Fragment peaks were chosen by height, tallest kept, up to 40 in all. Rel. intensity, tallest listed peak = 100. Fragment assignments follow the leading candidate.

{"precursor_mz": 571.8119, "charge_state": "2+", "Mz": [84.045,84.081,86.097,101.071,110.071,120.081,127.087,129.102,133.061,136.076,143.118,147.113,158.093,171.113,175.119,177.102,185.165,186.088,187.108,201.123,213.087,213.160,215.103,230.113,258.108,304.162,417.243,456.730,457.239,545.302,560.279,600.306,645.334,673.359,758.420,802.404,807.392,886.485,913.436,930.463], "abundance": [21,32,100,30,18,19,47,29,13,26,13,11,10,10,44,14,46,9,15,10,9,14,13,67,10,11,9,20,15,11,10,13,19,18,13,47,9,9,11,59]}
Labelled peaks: 84.045 is imm(E-H2O), 86.097 is imm(L/I), 101.071 is imm(Q), 158.093 is y1-NH3+, 175.119 is y1+, 185.165 is a2+, 213.160 is b2+, 230.113 is internal QE-CO, 258.108 is internal QE, 304.162 is y2+, 417.243 is y3+, 456.730 is y7-H2O++, 545.302 is y4+, 673.359 is y5+, 802.404 is y6+, 913.436 is y7-NH3+, 930.463 is y7+
Peptide: VLQEQQLER
Confidence in the match: 99%
Next best: none close
Mods: none; Monoisotopic mass: 1141.6091 Da; Explained intensity: 58%; Backbone bonds with an ion: 7 of 8; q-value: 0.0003; Residues the ladder does not order: V1-L2

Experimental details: The biological source of the sample is Pseudomonas aeruginosa BWHPSA046. Recorded for this sample: strain: PAO1; material: total cell lysate; extract: streptavidin enrichment of desthiobiotin-clicked proteins. Cleaved with trypsin. The spectra were recorded on Q Exactive Plus. The peak lists were processed by MaxQuant, which moves fragments of known charge to their 1+ m/z.